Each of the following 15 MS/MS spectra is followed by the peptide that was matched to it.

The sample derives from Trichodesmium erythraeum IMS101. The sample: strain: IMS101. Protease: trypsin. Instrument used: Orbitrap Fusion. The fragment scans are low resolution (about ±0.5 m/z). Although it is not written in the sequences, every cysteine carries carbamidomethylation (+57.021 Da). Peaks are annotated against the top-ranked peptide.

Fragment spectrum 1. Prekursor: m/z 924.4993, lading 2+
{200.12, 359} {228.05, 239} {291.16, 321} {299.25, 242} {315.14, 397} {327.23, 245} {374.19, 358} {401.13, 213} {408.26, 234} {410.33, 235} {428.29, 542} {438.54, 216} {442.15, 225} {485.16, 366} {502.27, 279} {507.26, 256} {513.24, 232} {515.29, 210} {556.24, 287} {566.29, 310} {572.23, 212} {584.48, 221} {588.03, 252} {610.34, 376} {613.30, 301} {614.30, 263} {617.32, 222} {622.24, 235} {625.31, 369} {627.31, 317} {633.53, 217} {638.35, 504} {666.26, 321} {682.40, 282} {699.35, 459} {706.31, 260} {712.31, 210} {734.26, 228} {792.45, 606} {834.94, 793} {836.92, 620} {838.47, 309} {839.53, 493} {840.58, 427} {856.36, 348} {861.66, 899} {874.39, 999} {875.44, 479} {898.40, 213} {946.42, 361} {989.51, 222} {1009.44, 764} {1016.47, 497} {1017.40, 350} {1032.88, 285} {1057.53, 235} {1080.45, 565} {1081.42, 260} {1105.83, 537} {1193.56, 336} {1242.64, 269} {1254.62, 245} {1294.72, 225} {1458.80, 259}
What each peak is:
291.16 → y3 +GSK
566.29 → y5 +QM(ox)
1009.44 → y10
1080.45 → y11 +A
1193.56 → y12 +L
228.05 → b2 +KV
327.23 → b3 +V
428.29 → b4 +T
839.53 → b8
584.48 → b12^2+
410.33 → b4-H2O
638.35 → b6-NH3
200.12 → a2
299.25 → a3
1081.42 → y11 13C
Proposed sequence: KVVTNLLAATGVDQM(ox)GSK
Conf.: 0.99
Modifications: oxidation on M15
Protein match: Conserved TM helix (Tery_0500, Q118W9)
Measured neutral mass: 1846.984 Da

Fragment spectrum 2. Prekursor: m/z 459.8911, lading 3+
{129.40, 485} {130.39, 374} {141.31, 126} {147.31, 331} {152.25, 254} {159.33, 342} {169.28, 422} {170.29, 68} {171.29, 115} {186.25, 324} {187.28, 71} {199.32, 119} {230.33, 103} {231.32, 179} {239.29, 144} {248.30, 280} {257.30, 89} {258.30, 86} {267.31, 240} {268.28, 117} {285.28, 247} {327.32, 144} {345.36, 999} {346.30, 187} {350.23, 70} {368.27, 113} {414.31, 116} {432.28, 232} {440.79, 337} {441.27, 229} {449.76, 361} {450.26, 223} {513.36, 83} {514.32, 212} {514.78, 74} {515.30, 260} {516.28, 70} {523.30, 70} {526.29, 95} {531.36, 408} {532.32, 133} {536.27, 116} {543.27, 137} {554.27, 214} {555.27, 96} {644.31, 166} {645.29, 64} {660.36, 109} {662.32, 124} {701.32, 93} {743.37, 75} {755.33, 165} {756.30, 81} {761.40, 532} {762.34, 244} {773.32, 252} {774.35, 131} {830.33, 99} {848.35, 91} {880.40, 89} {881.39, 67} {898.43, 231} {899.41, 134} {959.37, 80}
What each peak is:
147.31 → y1 +K
248.30 → y2 +T
345.36 → y3 +P
531.36 → y4 +W
660.36 → y5 +E
761.40 → y6 +T
898.43 → y7 +H
449.76 → y7^2+
523.30 → y8^2+ +F
186.25 → b2 +GQ
230.33 → y2-H2O
231.32 → y2-NH3
327.32 → y3-H2O
513.36 → y4-H2O
743.37 → y6-H2O
169.28 → b2-NH3
514.32 → y4-NH3 or y8-H2O^2+
159.33 → Imm-W
532.32 → y4 13C
762.34 → y6 13C
899.41 → y7 13C
Proposed sequence: GQFFHTEWPTK
Conf.: 0.99
Modifications: none
Protein match: 6-phosphogluconate dehydrogenase, decarboxylating (Tery_1834, Q114I4)
Measured neutral mass: 1376.651 Da

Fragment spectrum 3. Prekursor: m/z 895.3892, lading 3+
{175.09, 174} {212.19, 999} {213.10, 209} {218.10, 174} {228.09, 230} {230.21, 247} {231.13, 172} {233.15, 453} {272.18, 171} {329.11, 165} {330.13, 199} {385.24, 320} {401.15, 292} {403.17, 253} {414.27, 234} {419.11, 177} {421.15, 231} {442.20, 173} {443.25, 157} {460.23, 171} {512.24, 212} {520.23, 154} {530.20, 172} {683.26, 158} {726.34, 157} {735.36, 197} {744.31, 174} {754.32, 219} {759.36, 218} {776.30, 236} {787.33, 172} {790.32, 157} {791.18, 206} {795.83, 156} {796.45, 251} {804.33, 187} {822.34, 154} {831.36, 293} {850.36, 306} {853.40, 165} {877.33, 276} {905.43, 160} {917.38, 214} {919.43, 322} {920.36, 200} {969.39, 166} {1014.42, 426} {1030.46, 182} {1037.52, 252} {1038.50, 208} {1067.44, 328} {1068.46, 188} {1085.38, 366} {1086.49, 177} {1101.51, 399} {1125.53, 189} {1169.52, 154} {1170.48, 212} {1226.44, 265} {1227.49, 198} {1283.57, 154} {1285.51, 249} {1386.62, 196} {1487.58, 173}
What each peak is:
218.10 → y2 +AK
804.33 → y7
919.43 → y8 +D
1226.44 → y10 +CF
744.31 → y12^2+ +PY
419.11 → b4
790.32 → b7 +ELE
787.33 → y7-NH3
401.15 → b4-H2O
530.20 → b5-H2O
233.15 → a2
520.23 → a5
1170.48 → a10
920.36 → y8 13C
1227.49 → y10 13C
Proposed sequence: EMASELEFNFPYCFDETQEVAK
Conf.: 0.90
Modifications: only the fixed ones
Protein match: Redoxin (Tery_3842, Q10XZ0)
Measured neutral mass: 2683.146 Da

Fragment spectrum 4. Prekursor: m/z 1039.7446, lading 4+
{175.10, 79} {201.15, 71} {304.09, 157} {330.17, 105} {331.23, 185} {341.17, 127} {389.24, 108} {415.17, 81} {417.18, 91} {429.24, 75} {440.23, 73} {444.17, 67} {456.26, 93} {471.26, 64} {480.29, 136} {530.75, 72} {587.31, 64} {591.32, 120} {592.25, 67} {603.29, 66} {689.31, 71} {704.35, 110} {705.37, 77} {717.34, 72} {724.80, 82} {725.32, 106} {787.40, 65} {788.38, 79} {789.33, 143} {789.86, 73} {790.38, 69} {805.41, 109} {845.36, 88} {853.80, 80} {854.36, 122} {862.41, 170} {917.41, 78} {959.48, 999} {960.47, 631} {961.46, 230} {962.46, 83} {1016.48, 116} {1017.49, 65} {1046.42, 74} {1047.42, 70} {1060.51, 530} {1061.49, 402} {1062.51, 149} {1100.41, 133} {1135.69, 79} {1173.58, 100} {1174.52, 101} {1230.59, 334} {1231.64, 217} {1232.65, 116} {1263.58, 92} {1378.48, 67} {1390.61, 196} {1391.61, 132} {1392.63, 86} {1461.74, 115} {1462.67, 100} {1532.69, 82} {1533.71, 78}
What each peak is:
175.10 → y1 +R
331.23 → y3 +GV
591.32 → y5 +ME
704.35 → y6 +L
805.41 → y7 +T
862.41 → y8 +G
959.48 → y9 +P
480.29 → y9^2+
1060.51 → y10 +T
530.75 → y10^2+
1173.58 → y11 +I
587.31 → y11^2+
1230.59 → y12 +G
1390.61 → y13 +C
1461.74 → y14 +A
1532.69 → y15 +A
304.09 → b3 +DMG
417.18 → b4 +I
1100.41 → b10
1263.58 → b11 +Y
689.31 → b12^2+ +N
725.32 → b13^2+ +A
789.33 → b14^2+ +E
854.36 → b15^2+ +E
787.40 → y7-H2O
788.38 → y7-NH3
389.24 → a4
845.36 → y8-NH3 or a8
960.47 → y9 13C
1231.64 → y12 13C
1391.61 → y13 13C
1462.67 → y14 13C
1533.71 → y15 13C
Proposed sequence: DMGIEDPDKVYNAEELASGETVLFAACGITPGTLMEGVR
Conf.: 0.99
Modifications: only the fixed ones
Protein match: D-fructose 1,6-bisphosphatase class 2/sedoheptulose 1,7-bisphosphatase (Tery_0948, Q117I5)
Measured neutral mass: 4154.949 Da

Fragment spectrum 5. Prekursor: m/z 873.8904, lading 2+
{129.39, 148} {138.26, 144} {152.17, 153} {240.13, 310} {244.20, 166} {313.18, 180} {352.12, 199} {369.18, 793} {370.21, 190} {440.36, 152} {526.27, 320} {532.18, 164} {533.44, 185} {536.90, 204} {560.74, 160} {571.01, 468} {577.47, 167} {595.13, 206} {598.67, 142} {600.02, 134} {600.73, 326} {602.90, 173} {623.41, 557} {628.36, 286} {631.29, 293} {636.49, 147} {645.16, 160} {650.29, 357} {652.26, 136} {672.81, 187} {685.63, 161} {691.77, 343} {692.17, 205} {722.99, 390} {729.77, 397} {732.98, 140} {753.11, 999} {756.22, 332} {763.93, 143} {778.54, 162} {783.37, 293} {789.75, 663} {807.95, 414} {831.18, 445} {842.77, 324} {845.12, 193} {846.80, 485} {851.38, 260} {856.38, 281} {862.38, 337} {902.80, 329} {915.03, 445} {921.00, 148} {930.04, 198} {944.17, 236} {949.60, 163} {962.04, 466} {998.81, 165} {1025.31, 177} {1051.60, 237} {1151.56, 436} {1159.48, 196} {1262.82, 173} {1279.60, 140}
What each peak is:
244.20 → y2 +PK
628.36 → y5 +HCS
862.38 → y7 +YA
1151.56 → y10 +TTS
1279.60 → y11 +Q
240.13 → b2 +(pyro)-QQ
369.18 → b3 +E
313.18 → y3-H2O
352.12 → b3-NH3
370.21 → b3 13C
Proposed sequence: (pyro)-QQEVQTTSYAHCSPK
Conf.: 0.99
Modifications: cyclisation to pyroglutamate on the N-terminus
Protein match: Phycoerythrobilin:ferredoxin oxidoreductase (pebB, Q10UW6)
Measured neutral mass: 1745.766 Da

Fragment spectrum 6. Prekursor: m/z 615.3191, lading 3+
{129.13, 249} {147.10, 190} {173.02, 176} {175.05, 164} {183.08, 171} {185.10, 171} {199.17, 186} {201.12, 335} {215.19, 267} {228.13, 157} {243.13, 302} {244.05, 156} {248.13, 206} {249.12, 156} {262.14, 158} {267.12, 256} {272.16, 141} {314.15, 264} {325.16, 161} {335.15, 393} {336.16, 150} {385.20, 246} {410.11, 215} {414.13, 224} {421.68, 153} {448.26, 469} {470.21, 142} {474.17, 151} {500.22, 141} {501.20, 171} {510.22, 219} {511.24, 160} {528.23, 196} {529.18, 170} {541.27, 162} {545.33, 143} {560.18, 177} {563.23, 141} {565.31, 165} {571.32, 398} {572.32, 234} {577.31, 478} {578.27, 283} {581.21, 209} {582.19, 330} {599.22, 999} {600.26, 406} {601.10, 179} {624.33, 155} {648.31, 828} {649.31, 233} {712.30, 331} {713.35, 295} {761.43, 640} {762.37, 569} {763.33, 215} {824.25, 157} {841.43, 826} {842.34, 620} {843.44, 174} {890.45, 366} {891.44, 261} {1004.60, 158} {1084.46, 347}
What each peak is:
147.10 → y1 +K
248.13 → y2 +T
335.15 → y3 +S
448.26 → y4 +L
577.31 → y5 +E
648.31 → y6 +A
761.43 → y7 +L
890.45 → y8 +E
267.12 → b2 +EH
414.13 → b3 +F
528.23 → b4 +N
599.22 → b5 +A
712.30 → b6 +I
841.43 → b7 +E
510.22 → b4-H2O
581.21 → b5-H2O
582.19 → b5-NH3
500.22 → a4
600.26 → b5 13C
649.31 → y6 13C
891.44 → y8 13C
Proposed sequence: EHFNAIELELAELSTK
Conf.: 0.99
Modifications: none
Protein match: oligopeptidase A (Tery_4649, Q10VV5)
Measured neutral mass: 1842.935 Da

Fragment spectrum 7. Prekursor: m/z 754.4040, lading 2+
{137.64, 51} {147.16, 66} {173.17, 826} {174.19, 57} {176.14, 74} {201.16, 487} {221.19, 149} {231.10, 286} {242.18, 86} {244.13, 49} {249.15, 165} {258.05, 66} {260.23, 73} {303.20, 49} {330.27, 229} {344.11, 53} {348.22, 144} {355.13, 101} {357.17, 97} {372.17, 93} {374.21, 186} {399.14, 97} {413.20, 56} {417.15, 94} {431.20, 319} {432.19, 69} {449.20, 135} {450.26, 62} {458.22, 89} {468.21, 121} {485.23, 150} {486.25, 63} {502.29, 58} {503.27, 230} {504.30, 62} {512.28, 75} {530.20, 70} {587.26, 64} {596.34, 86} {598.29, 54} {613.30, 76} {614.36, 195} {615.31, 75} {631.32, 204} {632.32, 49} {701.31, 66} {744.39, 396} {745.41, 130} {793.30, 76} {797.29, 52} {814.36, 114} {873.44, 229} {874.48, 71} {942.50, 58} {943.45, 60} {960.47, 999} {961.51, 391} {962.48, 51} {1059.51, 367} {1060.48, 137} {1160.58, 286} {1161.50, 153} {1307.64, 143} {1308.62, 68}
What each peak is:
147.16 → y1 +K
260.23 → y2 +L
374.21 → y3 +N
503.27 → y4 +E
631.32 → y5 +Q
744.39 → y6 +L
873.44 → y7 +E
960.47 → y8 +S
1059.51 → y9 +V
1160.58 → y10 +T
1307.64 → y11 +F
201.16 → b2 +SI
348.22 → b3 +F
449.20 → b4 +T
242.18 → y2-H2O
357.17 → y3-NH3
485.23 → y4-H2O
613.30 → y5-H2O
614.36 → y5-NH3
942.50 → y8-H2O
943.45 → y8-NH3
330.27 → b3-H2O
431.20 → b4-H2O
173.17 → a2
504.30 → y4 13C
615.31 → y5-NH3 13C
632.32 → y5 13C
874.48 → y7 13C
961.51 → y8 13C
1060.48 → y9 13C
1161.50 → y10 13C
1308.62 → y11 13C
Proposed sequence: SIFTVSELQENLK
Conf.: 0.99
Modifications: none
Protein match: Orotate phosphoribosyltransferase (pyrE, Q112A1)
Measured neutral mass: 1506.793 Da

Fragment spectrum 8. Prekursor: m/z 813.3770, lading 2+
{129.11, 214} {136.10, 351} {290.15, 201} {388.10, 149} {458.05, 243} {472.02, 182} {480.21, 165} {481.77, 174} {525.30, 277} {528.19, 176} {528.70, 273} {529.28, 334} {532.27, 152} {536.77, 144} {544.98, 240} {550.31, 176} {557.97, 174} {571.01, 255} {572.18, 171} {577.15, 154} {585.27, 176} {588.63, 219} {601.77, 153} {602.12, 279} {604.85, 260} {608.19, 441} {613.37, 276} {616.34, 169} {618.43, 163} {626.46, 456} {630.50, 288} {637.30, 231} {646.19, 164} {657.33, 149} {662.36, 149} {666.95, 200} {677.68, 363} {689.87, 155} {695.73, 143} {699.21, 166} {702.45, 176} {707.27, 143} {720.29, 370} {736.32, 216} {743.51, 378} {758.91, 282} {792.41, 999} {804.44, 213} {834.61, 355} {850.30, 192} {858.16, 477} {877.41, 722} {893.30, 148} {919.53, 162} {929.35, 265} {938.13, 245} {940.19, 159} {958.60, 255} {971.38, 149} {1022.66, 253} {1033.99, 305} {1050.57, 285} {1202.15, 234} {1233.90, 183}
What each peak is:
388.10 → y3 +LKK
919.53 → y8
707.27 → b6
893.30 → b8 +AD
129.11 → y1-H2O
804.44 → parent-H2O^2+
136.10 → Imm-Y
Proposed sequence: DGYSFHADEESLKK
Conf.: 0.90
Modifications: none
Protein match: Proline--tRNA ligase (proS, Q116D3)
Measured neutral mass: 1624.739 Da

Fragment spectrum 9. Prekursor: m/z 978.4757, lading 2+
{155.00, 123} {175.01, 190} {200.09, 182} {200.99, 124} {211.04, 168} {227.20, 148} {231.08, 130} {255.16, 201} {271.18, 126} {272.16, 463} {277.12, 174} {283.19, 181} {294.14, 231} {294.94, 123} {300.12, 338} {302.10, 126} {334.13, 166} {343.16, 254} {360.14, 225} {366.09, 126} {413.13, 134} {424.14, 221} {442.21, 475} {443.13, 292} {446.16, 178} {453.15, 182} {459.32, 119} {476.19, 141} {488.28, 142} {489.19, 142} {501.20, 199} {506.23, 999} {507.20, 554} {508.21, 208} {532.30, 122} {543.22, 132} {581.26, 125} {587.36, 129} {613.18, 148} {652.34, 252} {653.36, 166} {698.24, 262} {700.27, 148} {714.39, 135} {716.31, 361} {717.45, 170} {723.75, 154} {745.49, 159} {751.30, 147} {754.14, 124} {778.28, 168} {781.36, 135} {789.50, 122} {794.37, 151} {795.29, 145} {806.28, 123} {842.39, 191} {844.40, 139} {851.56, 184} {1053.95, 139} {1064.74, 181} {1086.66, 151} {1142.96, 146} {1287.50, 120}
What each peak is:
294.14 → y2 +M(ox)K
506.23 → y4 +PD
716.31 → y6 +PI
300.12 → b2 +WL
277.12 → y2-NH3
488.28 → y4-H2O
698.24 → y6-H2O
272.16 → a2
717.45 → y6 13C
Proposed sequence: WLYFSEVDSIPIPDM(ox)K
Conf.: 0.90
Modifications: oxidation on M15
Protein match: GUN4-like (Tery_3036, Q10ZY7)
Measured neutral mass: 1954.937 Da

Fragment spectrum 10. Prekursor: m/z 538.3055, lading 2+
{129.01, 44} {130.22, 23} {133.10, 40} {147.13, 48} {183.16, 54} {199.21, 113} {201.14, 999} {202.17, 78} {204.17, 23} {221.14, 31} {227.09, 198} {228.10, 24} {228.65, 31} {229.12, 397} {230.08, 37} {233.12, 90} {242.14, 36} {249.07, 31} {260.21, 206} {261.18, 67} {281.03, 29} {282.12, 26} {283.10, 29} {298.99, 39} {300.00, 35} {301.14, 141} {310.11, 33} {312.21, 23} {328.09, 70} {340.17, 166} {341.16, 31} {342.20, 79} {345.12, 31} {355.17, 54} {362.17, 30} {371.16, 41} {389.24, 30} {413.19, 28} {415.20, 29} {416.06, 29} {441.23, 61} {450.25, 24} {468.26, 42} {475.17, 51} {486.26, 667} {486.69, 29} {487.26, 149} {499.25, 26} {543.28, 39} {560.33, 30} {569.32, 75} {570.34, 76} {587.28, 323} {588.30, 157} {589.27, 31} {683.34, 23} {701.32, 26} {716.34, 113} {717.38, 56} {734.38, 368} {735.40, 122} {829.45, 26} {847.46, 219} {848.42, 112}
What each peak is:
147.13 → y1 +K
260.21 → y2 +I
389.24 → y3 +E
486.26 → y4 +P
587.28 → y5 +T
734.38 → y6 +F
847.46 → y7 +L
229.12 → b2 +DL
342.20 → b3 +L
242.14 → y2-H2O
371.16 → y3-H2O
468.26 → y4-H2O
569.32 → y5-H2O
570.34 → y5-NH3
716.34 → y6-H2O
829.45 → y7-H2O
201.14 → a2
588.30 → y5 13C
735.40 → y6 13C
848.42 → y7 13C
Proposed sequence: DLLFTPEIK
Conf.: 0.99
Modifications: none
Protein match: Protein splicing site (Tery_0425, Q119D9)
Measured neutral mass: 1074.596 Da

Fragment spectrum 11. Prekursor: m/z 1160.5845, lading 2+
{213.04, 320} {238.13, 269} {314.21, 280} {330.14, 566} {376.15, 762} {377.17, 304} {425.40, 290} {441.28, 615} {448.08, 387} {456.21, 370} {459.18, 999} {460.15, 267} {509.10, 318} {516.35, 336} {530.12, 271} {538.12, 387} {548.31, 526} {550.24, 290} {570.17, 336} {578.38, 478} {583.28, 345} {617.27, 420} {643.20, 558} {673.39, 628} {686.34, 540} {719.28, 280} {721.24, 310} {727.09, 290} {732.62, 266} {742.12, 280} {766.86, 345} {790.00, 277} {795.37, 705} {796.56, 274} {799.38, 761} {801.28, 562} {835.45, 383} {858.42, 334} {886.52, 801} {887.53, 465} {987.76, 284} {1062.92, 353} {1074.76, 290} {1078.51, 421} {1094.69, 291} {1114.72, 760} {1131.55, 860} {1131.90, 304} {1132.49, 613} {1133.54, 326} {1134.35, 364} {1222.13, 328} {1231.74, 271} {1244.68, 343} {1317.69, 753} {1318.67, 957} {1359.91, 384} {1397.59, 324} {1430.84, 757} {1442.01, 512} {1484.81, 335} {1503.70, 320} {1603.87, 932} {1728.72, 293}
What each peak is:
459.18 → y5
686.34 → y7 +LN
799.38 → y8 +I
886.52 → y9 +S
1131.55 → y11 +MN
1317.69 → y13 +SV
1430.84 → y14 +L
441.28 → y5-H2O
801.28 → b7-H2O
460.15 → y5 13C
887.53 → y9 13C
Proposed sequence: LDNPDYTALSVMNSILNGLGGR
Conf.: 0.90
Modifications: none
Protein match: Peptidase M16-like (Tery_2774, Q110W7)
Measured neutral mass: 2319.154 Da

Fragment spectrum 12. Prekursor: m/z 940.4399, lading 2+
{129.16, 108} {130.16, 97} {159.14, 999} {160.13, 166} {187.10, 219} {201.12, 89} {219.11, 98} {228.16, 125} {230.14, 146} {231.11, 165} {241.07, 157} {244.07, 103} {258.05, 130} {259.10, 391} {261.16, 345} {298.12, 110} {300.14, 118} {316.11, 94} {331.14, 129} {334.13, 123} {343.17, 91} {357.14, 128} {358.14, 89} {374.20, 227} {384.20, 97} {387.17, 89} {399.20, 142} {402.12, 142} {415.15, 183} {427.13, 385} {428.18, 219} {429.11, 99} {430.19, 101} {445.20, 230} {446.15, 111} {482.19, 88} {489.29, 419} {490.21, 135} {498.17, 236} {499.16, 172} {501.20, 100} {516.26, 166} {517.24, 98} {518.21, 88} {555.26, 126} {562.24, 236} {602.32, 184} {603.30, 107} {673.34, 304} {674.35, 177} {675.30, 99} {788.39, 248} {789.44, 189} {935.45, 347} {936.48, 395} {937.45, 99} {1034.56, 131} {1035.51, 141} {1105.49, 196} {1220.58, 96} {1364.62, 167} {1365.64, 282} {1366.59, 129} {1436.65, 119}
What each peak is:
261.16 → y2 +NK
374.20 → y3 +I
489.29 → y4 +D
602.32 → y5 +L
673.34 → y6 +A
788.39 → y7 +D
935.45 → y8 +F
1034.56 → y9 +V
1105.49 → y10 +A
1220.58 → y11 +D
1364.62 → y13 +GS
259.10 → b2 +EE
445.20 → b3 +W
516.26 → b4 +A
129.16 → y1-H2O
244.07 → y2-NH3
241.07 → b2-H2O
427.13 → b3-H2O
498.17 → b4-H2O
555.26 → b5-H2O
231.11 → a2
159.14 → Imm-W
490.21 → y4 13C
674.35 → y6 13C
Proposed sequence: EEWAGSDAVFDALDINK
Conf.: 0.99
Modifications: none
Protein match: Transaldolase (tal, Q119R0)
Measured neutral mass: 1878.865 Da

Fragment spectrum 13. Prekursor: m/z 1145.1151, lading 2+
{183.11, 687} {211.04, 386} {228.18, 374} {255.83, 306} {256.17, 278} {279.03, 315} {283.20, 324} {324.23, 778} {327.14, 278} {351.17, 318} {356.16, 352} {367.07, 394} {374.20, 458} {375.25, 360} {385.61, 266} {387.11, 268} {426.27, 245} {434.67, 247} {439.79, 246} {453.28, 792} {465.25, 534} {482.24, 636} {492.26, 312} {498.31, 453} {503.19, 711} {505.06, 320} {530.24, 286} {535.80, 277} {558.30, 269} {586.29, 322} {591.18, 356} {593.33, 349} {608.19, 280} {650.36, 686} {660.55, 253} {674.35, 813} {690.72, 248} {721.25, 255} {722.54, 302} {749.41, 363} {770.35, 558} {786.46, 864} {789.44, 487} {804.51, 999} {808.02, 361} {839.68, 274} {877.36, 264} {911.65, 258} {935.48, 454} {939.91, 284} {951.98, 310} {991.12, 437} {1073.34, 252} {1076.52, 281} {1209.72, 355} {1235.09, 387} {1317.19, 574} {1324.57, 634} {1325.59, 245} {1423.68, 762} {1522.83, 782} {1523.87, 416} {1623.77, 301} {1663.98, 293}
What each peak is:
374.20 → y4
503.19 → y5 +E
804.51 → y8 +SLT
1209.72 → y11 +YIE
1324.57 → y12 +D
1423.68 → y13 +V
1522.83 → y14 +V
256.17 → b3 +SAP
482.24 → b5 +LL
356.16 → y4-H2O
351.17 → b4-H2O
593.33 → b6-H2O
650.36 → b7-H2O
749.41 → b8-H2O
228.18 → a3
1325.59 → y12 13C
1523.87 → y14 13C
Proposed sequence: SAPLLEGVVVDYIESLTEGGLK
Conf.: 0.90
Modifications: none
Protein match: HesB (hesB, Q9KJL2)
Measured neutral mass: 2288.216 Da

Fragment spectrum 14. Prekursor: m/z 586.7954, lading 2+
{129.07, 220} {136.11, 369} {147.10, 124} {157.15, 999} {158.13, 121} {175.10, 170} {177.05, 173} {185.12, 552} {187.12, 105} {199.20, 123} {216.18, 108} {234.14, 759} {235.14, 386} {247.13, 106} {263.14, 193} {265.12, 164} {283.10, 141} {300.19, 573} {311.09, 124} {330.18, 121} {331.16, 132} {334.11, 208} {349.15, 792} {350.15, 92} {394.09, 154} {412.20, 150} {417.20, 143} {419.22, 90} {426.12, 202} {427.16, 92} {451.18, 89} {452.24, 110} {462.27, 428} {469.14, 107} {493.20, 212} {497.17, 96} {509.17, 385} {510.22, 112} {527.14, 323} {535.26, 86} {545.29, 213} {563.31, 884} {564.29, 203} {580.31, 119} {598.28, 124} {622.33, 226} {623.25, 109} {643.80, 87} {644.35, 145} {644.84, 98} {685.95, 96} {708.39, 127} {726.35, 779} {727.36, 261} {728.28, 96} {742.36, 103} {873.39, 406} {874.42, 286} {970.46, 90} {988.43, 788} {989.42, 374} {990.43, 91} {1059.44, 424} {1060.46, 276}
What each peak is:
147.10 → y1 +K
234.14 → y2 +S
349.15 → y3 +D
462.27 → y4 +I
563.31 → y5 +T
726.35 → y6 +Y
873.39 → y7 +F
988.43 → y8 +D
1059.44 → y9 +A
185.12 → b2 +LA
300.19 → b3 +D
129.07 → y1-H2O
331.16 → y3-H2O
545.29 → y5-H2O
708.39 → y6-H2O
970.46 → y8-H2O
157.15 → a2
419.22 → a4
136.11 → Imm-Y
350.15 → y3 13C
564.29 → y5 13C
727.36 → y6 13C
874.42 → y7 13C
989.42 → y8 13C
1060.46 → y9 13C
Proposed sequence: LADFYTIDSK
Conf.: 0.99
Modifications: none
Protein match: Lipocalin-like domain-containing protein (Tery_3823, Q10Y07)
Measured neutral mass: 1171.576 Da

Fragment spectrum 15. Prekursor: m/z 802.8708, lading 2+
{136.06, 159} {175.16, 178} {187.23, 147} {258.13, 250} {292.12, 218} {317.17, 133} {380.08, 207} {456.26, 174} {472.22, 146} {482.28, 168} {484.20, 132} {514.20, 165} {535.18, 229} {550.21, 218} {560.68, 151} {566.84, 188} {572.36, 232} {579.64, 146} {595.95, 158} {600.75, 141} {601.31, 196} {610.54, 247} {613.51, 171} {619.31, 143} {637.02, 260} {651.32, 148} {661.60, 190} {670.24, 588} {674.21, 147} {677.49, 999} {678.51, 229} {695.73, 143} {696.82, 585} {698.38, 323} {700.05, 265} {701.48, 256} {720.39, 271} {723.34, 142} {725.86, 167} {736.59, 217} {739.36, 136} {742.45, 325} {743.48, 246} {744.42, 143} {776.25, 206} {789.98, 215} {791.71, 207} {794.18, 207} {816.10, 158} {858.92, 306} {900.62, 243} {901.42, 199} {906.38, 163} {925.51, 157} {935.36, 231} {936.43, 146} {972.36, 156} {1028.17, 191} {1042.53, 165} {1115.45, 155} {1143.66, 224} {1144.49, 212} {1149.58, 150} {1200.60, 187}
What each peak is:
720.39 → y5
935.36 → y7 +SQ
1200.60 → y9 +HQ
600.75 → y9^2+
292.12 → b2 +YQ
670.24 → b5 +LHQ
1143.66 → b9
258.13 → y2-H2O
739.36 → b6-H2O
514.20 → a4
794.18 → parent-H2O^2+
936.43 → y7 13C
Proposed sequence: YQLHQSQEEWEK
Conf.: 0.90
Modifications: none
Protein match: Chromosome segregation ATPase-like protein (Tery_1497, Q115P0)
Measured neutral mass: 1603.727 Da